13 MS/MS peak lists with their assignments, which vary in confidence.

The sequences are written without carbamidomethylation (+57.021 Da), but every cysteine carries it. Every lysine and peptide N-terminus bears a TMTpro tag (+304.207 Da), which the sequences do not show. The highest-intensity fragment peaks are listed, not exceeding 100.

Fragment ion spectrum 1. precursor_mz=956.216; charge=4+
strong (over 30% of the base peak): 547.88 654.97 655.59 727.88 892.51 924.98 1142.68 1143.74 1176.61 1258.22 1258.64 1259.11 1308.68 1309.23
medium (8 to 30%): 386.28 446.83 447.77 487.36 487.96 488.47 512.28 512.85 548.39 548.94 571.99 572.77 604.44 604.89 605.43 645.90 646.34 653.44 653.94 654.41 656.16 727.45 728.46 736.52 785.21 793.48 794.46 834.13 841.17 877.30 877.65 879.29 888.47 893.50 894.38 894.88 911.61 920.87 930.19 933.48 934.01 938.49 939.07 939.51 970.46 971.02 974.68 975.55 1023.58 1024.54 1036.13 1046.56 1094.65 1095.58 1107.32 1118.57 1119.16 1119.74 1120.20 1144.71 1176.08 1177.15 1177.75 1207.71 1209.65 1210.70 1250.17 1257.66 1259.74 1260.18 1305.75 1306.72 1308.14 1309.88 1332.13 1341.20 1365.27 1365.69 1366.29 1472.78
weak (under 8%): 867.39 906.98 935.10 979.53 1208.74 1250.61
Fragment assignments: y3 at 386.28, y4 at 487.36, y8++ at 487.96, b8++ at 547.88, y10++ at 571.99, b10++ at 654.97, b4 at 736.52, b5 at 793.48, b5 isotope at 794.46, b6 at 892.51, b6 isotope at 893.50, y16++ at 933.48, y8 at 974.68, b7 at 1023.58, b7 isotope at 1024.54, b8 at 1094.65, b8 isotope at 1095.58, y20++ at 1118.57, y10 at 1142.68, y10 isotope at 1143.74, y21++ at 1176.08, b9 at 1207.71, b9 isotope at 1208.74, y22++ at 1257.66, y11 at 1305.75, y23++ at 1308.14
Sequences that fit:
1. NADMGVMALTYDPTTALQN(deam)GFYPAPYNITPNR, about even
2. NADMGVMALTYDPTTALQNGFYPAPYN(deam)ITPNR, about even
These differ only in where the modification sits.

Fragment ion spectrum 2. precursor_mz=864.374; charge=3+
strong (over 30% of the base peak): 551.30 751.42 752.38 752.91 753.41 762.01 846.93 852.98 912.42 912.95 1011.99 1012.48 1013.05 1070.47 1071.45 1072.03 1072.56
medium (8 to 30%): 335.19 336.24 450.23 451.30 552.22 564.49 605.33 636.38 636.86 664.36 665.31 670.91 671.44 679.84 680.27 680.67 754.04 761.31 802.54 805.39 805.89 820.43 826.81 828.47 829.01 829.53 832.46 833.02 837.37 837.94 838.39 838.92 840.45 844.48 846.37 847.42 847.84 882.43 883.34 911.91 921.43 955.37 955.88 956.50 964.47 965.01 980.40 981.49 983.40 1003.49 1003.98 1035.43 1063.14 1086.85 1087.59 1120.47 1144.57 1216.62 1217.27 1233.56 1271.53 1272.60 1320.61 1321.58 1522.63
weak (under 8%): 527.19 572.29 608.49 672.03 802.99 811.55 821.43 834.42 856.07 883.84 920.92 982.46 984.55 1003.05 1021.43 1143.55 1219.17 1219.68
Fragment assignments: y2 at 335.19, y3 at 450.23, y4 at 551.30, y4 isotope at 552.22, b7++ at 572.29, b3 at 605.33, y10-H2O++ at 608.49, y5 at 664.36, y5 isotope at 665.31, b9-H2O++ at 670.91, b9++ at 679.84, y6 at 751.42, b10++ at 761.31, b5 at 820.43, b5 isotope at 821.43, b12-H2O++ at 846.37, y7 at 882.43, y7 isotope at 883.34, b13-H2O++ at 911.91, b13++ at 920.92, b14++ at 964.47, b6 at 980.40, b6 isotope at 981.49, y8 at 983.40, y8 isotope at 984.55, b15-H2O++ at 1011.99, y9 at 1070.47, b7 at 1143.55, y10 at 1233.56, b8 at 1271.53, y11 at 1320.61, y11 isotope at 1321.58
Sequences that fit:
1. N(deam)GQTNCYQSYSTMSITDCR, highly likely
Modified residues: deamidation on N1
Formula: C98[13C]7H164N28[15N]2O40S3
Order not fixed by the main ion series: N1-Q3, T4-N5, C18-R19

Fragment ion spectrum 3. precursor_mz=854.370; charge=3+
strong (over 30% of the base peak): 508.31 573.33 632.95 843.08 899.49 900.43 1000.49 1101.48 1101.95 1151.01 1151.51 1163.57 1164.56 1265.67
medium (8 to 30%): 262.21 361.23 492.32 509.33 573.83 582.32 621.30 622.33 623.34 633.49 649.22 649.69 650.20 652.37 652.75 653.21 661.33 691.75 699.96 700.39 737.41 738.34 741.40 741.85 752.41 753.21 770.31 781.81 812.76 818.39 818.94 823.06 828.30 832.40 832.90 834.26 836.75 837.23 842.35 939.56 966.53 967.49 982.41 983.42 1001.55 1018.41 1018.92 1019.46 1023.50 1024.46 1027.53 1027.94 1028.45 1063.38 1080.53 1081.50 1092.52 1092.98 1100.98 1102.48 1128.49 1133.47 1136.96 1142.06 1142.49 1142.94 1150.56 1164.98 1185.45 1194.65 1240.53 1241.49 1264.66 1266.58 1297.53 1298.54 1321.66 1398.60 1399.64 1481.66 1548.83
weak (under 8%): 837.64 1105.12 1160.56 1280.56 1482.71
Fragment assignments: y2 at 262.21, y3 at 361.23, y4 at 508.31, y4 isotope at 509.33, y5 at 623.34, b8++ at 632.95, y12++ at 649.22, y13++ at 699.96, y6 at 737.41, y6 isotope at 738.34, b10++ at 741.40, b4 at 752.41, b4 isotope at 753.21, b5 at 899.49, b5 isotope at 900.43, y8 at 966.53, y8 isotope at 967.49, b6 at 1000.49, b6 isotope at 1001.55, y9 at 1023.50, y9 isotope at 1024.46, b16++ at 1027.53, y10 at 1080.53, b17++ at 1100.98, b18++ at 1150.56, b7 at 1163.57, y11 at 1240.53, y11 isotope at 1241.49, b8 at 1264.66, y12-NH3 at 1280.56, y12 at 1297.53, b9 at 1321.66, y13 at 1398.60, b10 at 1481.66, b10 isotope at 1482.71
Sequences that fit:
1. TCDAFTYTGCGGNDNN(deam)FVSR, about even
2. TCDAFTYTGCGGNDN(deam)NFVSR, less likely
These differ only in where the modification sits.

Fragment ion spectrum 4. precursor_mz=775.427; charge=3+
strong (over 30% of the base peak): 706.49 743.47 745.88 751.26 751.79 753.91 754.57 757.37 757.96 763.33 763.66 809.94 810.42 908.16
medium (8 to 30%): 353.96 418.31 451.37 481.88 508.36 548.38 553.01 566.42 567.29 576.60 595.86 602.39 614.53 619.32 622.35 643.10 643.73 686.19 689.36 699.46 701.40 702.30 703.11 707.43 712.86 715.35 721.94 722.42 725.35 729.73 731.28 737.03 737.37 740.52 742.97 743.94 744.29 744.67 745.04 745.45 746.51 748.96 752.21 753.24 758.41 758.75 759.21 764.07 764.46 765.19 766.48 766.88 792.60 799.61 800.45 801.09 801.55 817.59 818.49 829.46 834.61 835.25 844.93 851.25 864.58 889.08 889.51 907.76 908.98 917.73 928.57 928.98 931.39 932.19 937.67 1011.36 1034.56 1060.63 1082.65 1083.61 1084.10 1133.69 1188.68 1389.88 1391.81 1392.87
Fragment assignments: b1 at 418.31, y1 at 451.37, y2 at 508.36, b3 at 602.39, b4 or y4-NH3 at 689.36, y4 at 706.49, y4 isotope at 707.43, b12++ at 745.88, y13++ at 754.57, y5 at 763.66, b14++ at 810.42, b5 at 817.59, y6 at 834.61, b17++ at 937.67, b7 at 1060.63, b8 at 1188.68, y12 at 1392.87
Sequences that fit:
1. LALSQN(deam)QQSSGAAGPTGK, about even
2. LALSQNQ(deam)QSSGAAGPTGK, less likely
3. LALSQ(deam)NQQSSGAAGPTGK, less likely
4. LALSQNQQ(deam)SSGAAGPTGK, less likely
These differ only in where the modification sits.

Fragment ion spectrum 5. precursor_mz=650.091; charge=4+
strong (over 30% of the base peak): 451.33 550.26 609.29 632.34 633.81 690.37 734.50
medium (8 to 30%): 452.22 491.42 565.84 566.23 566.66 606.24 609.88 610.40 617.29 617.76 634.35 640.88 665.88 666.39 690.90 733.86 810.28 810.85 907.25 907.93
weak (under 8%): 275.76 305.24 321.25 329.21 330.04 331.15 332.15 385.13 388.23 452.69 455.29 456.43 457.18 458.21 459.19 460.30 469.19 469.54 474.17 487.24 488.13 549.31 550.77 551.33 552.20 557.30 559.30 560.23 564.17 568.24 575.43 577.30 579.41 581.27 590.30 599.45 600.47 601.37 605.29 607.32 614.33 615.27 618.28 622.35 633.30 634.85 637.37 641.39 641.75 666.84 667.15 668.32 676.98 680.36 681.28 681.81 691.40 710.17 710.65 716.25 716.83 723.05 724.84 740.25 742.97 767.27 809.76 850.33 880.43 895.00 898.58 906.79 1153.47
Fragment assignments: y1 at 451.33, y1 isotope at 452.22, y2 at 550.26, y7++ at 565.84, y8++ at 609.29, b3 at 622.35, b9++ at 633.81, y9++ at 665.88, b10++ at 690.37, b11++ at 733.86, b8 at 1153.47
Sequences that fit:
1. TESGEETDLISPPQEEVK at M+1, almost certain
Modified residues: only the fixed ones
Formula: C99[13C]14H184N22[15N]4O42
Order not fixed by the main ion series: T1-S3, G4-D8, P12-E16

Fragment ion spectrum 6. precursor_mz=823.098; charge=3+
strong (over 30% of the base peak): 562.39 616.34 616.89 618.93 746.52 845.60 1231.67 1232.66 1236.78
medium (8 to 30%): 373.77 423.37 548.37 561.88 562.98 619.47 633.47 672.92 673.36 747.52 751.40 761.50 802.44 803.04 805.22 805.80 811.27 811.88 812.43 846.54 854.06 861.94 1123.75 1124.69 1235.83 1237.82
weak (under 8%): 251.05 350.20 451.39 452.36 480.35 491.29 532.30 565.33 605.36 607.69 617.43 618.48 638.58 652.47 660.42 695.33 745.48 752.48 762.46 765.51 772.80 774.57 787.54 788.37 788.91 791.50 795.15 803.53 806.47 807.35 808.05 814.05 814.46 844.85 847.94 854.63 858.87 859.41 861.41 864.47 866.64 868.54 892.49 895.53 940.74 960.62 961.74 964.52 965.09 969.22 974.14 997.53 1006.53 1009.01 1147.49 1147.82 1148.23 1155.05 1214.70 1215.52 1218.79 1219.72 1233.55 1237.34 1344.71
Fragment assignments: b4++ at 373.77, b5++ at 423.37, y4 at 532.30, b7++ at 562.39, y10++ at 616.34, b8++ at 618.93, b3 at 633.47, y5 at 660.42, y11++ at 672.92, b4 at 746.52, b4 isotope at 747.52, y6 at 761.50, y6 isotope at 762.46, y13-H2O++ at 803.04, y13++ at 811.88, b5 at 845.60, b5 isotope at 846.54, b12++ at 854.06, y7 at 892.49, b6 at 960.62, y8 at 1006.53, b7 at 1123.75, b7 isotope at 1124.69, b8-H2O at 1218.79, b8-NH3 at 1219.72, y10 at 1231.67, y10 isotope at 1232.66, b8 at 1236.78, y11 at 1344.71
Sequences that fit:
1. TNLIVN(deam)YLPQNMTQDELR, highly likely
Modified residues: deamidation on N6
Formula: C101[13C]7H176N26[15N]2O35S
Order not fixed by the main ion series: T1-L3, P9-Q10, D15-R18

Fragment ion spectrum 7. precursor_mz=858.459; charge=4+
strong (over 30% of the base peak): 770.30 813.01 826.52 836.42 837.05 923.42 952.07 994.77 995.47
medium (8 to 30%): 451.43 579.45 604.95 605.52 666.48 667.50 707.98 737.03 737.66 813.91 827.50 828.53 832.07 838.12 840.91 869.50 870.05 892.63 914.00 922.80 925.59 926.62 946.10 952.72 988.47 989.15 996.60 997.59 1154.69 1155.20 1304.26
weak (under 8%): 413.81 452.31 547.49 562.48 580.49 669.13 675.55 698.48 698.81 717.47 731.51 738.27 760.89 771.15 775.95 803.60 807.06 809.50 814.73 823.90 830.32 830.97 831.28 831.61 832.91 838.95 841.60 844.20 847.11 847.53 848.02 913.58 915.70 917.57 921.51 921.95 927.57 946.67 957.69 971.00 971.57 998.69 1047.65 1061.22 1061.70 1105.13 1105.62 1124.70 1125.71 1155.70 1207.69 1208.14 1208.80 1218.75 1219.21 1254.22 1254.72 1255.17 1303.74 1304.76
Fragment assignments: y1 at 451.43, y1 isotope at 452.31, y2 at 579.45, y2 isotope at 580.49, b5++ at 604.95, y3 at 666.48, y3 isotope at 667.50, b14+++ at 737.03, y4-NH3 at 809.50, y4 at 826.52, y4 isotope at 827.50, b17+++ at 836.42, y13++ at 870.05, b19+++ at 922.80, y5 at 925.59, y5 isotope at 926.62, y15++ or b21-H2O+++ at 988.47, b3 at 994.77, y6 at 996.60, y6 isotope at 997.59, y16++ at 1061.70, y7 at 1124.70, y7 isotope at 1125.71, b5 at 1208.80, y19++ at 1219.21
Sequences that fit:
1. CKPVN(deam)TFVHESLADVQAVCSQK, highly likely
Modified residues: deamidation on N5
Formula: C131[13C]21H247N33[15N]6O45S2
Order not fixed by the main ion series: C1-P3, V4-N5, F7-H9, E10-D14

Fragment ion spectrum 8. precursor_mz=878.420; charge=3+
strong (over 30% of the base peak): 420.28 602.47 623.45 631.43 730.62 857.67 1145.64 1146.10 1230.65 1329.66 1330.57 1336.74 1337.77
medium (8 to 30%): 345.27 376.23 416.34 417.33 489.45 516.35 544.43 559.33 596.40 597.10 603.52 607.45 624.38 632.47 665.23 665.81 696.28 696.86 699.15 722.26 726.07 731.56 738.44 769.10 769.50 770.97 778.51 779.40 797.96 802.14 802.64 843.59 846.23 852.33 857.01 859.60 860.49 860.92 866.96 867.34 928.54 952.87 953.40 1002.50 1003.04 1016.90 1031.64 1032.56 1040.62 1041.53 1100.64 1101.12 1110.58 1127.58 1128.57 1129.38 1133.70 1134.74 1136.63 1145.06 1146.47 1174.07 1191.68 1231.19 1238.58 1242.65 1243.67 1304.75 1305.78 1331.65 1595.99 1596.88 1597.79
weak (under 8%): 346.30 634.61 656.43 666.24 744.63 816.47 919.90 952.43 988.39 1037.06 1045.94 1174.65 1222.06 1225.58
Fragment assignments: y3 at 345.27, b1 at 376.23, y4 at 416.34, b2 at 489.45, y5 at 544.43, b3 at 602.47, b3 isotope at 603.52, y6 at 631.43, y6 isotope at 632.47, y12-H2O++ at 656.43, b4 at 730.62, b4 isotope at 731.56, y7 at 778.51, y7 isotope at 779.40, y14++ at 802.14, b5 at 859.60, b14++ at 928.54, y17++ at 952.43, b7 at 1031.64, b7 isotope at 1032.56, y9 at 1040.62, b17-H2O++ at 1100.64, y10-NH3 at 1110.58, y10 at 1127.58, b18++ at 1145.06, b8-NH3 at 1174.65, b8 at 1191.68, y11-NH3 at 1225.58, y11 at 1242.65, b9 at 1304.75, b9 isotope at 1305.78, y12 at 1329.66, y12 isotope at 1330.57
Sequences that fit:
1. AILQEN(deam)GCLSDSDM(ox)FSQAGLR, highly likely
Modified residues: deamidation on N6 and oxidation on M14
Formula: C103[13C]7H178N28[15N]2O40S2
Order not fixed by the main ion series: N6-G7, D13-M14, G19-R21

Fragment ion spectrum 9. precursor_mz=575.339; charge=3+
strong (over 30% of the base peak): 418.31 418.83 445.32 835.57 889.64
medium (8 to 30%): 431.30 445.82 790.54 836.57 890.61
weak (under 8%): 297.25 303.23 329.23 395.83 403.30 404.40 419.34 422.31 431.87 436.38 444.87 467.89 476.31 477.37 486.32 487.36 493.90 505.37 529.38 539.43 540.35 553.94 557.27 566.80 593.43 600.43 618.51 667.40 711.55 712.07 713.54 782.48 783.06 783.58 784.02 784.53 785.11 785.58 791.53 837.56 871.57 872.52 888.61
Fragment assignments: b1 at 404.40, y8++ at 418.31, b6++ at 445.32, y9++ at 467.89, y5 at 539.43, y5 isotope at 540.35, y11++ at 553.94, b3 at 618.51, b5 at 790.54, b5 isotope at 791.53, y8 at 835.57, y8 isotope at 836.57, b6-H2O at 871.57, b6-H2O isotope at 872.52, b6 at 889.64, b6 isotope at 890.61
Sequences that fit:
1. VTLN(deam)GVPAQPLGPR, highly likely
Modified residues: deamidation on N4
Formula: C71[13C]7H131N19[15N]2O22
Order not fixed by the main ion series: T2-L3, N4-G5, P7-Q9, P10-R14

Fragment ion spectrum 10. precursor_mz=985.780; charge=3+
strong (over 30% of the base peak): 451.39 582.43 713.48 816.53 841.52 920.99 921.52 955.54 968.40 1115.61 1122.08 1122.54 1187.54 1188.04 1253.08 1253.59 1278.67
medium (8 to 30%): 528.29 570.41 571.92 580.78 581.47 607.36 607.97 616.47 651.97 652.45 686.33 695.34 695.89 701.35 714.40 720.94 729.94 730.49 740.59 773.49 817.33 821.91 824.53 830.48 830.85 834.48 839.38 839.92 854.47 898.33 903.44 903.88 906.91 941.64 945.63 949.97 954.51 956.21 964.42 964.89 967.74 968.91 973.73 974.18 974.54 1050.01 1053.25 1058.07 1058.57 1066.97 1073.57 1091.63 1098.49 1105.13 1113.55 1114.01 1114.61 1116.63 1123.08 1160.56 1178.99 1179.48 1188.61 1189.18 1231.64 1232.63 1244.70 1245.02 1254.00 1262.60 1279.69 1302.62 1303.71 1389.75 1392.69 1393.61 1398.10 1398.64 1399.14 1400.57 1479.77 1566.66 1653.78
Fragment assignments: y1 at 451.39, b2 at 570.41, y2 at 582.43, b9++ at 616.47, b10++ at 651.97, b11++ at 695.34, b3 at 701.35, y3 at 713.48, y3 isotope at 714.40, y9++ at 740.59, b4 at 816.53, y4-NH3 at 824.53, b14++ at 839.38, y4 at 841.52, b5 at 903.44, b15++ at 920.99, b6-H2O at 954.51, y5 at 955.54, b17++ at 1058.07, b7 at 1073.57, y6 at 1115.61, y6 isotope at 1116.63, b18++ at 1122.08, b8 at 1160.56, b19++ at 1187.54, b9 at 1231.64, b9 isotope at 1232.63, b20++ at 1253.08, y7 at 1278.67, y7 isotope at 1279.69, b10 at 1302.62, b10 isotope at 1303.71, b11 at 1389.75, y8 at 1392.69, y8 isotope at 1393.61, y9 at 1479.77, y11 at 1653.78
Sequences that fit:
1. QHMDSS(-h2o)TSAASSSNYCNQMMK, less likely
2. QHMDSSTS(-h2o)AASSSNYCNQMMK, less likely
3. QHMDS(-h2o)STSAASSSNYCNQMMK, less likely
4. QHMDSST(-h2o)SAASSSNYCNQMMK, less likely
These differ only in where the modification sits.

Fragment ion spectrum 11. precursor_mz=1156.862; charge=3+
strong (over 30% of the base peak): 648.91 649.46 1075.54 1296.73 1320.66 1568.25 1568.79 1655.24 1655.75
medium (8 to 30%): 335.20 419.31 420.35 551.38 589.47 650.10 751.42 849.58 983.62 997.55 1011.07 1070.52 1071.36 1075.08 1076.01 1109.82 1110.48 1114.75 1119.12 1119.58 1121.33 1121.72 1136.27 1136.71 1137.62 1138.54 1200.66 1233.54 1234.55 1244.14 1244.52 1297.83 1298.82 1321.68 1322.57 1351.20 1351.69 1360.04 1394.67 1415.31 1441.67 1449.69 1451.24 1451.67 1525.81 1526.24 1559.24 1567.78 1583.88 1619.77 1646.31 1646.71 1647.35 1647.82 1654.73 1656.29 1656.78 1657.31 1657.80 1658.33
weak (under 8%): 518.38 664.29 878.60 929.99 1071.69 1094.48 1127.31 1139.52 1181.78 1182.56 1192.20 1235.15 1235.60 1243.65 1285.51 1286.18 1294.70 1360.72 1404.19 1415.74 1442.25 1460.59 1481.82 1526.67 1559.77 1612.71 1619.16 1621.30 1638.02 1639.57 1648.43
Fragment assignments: y2 at 335.20, b1 at 419.31, b2 at 518.38, y4 at 551.38, b3 at 589.47, b6++ at 648.91, y5 at 664.29, y6 at 751.42, y8 at 983.62, y9 at 1070.52, y9 isotope at 1071.36, b5 at 1181.78, y10 at 1233.54, b6 at 1296.73, b6 isotope at 1297.83, y11 at 1320.66, y11 isotope at 1321.68, y20++ at 1360.04, b8 at 1481.82, b23++ at 1647.35
Sequences that fit:
1. NVACKN(deam)GQTNCYQSYSTMSITDCR at M+1, highly likely
Modified residues: deamidation on N6
Formula: C129[13C]14H229N37[15N]4O50S4
Order not fixed by the main ion series: G7-Q8, T9-Q13, T17-M18, T21-D22

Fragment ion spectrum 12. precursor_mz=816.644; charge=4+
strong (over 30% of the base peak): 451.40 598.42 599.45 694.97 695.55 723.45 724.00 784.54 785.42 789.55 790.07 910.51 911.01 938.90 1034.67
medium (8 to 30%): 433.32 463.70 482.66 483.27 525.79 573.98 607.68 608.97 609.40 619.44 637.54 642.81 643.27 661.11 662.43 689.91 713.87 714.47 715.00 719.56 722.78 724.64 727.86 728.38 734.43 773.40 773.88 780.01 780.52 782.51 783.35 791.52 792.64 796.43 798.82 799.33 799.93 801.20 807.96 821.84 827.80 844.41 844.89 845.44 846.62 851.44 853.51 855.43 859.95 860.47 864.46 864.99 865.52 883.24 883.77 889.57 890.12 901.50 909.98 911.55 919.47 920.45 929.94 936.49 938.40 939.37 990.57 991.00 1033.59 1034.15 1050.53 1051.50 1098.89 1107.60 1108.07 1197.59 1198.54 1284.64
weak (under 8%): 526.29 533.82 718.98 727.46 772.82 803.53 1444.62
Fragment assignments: b1 at 433.32, y1 at 451.40, b7++ at 533.82, y2 at 598.42, b3 at 619.44, y3 at 727.46, b4 at 734.43, b11++ or b5-H2O at 773.40, y4 at 784.54, b5 at 791.52, b12++ at 853.51, b13++ or y11++ at 909.98, b6 at 919.47, b6 isotope at 920.45, y13++ at 1033.59, b8 at 1197.59, b8 isotope at 1198.54, b9 at 1284.64, b10 at 1444.62
Sequences that fit:
1. QGEN(deam)GQM(ox)MSCTCLGNGKGEFK at M+1, highly likely
Modified residues: deamidation on N4 and oxidation on M7
Formula: C116[13C]21H223N31[15N]6O45S4
Order not fixed by the main ion series: G2-E3, T11-C12, L13-K17

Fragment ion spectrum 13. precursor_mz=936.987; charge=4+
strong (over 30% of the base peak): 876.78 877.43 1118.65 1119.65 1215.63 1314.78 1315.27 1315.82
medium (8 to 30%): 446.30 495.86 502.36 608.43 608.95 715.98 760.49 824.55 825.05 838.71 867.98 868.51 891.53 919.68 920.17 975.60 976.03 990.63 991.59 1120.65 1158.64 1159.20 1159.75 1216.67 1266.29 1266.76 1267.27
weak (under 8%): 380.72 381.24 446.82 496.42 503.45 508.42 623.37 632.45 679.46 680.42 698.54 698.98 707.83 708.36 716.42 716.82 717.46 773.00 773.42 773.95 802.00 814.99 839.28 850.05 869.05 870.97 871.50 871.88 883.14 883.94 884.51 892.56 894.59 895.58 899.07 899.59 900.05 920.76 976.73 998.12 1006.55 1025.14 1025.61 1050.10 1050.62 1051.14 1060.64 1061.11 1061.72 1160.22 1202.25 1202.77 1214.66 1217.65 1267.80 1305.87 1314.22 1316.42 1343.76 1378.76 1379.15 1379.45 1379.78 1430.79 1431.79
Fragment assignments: b5++ at 446.30, b6++ at 495.86, y2 at 508.42, b3 at 632.45, b10++ at 715.98, b4 at 760.49, y19+++ at 876.78, b5 at 891.53, b5 isotope at 892.56, b6 at 990.63, b6 isotope at 991.59, y6 at 1060.64, b7 at 1118.65, b7 isotope at 1119.65, y8 at 1214.66, b8 at 1215.63, b8 isotope at 1216.67, b9 at 1343.76, b10 at 1430.79, b10 isotope at 1431.79
Sequences that fit:
1. QAQQMVQPQSPVAVSQSKPGCYDNGK, highly likely
Modified residues: only the fixed ones
Formula: C142[13C]21H265N39[15N]6O50S2
Order not fixed by the main ion series: Q1-Q3, P11-K18, P19-G20, C21-N24, G25-K26

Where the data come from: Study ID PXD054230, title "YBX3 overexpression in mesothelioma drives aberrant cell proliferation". The sample derives from Homo sapiens. The sample: material: cultured cells; extract: OOPS interface (RNA-bound proteins); mixed conditions: mesothelioma patient-derived cell lines 7T, 8T, 13T and healthy primary control cells. Digestion protease: trypsin. Instrument and fragmentation method: Orbitrap Fusion Lumos, CID. Fragment tolerance: 0.5 m/z.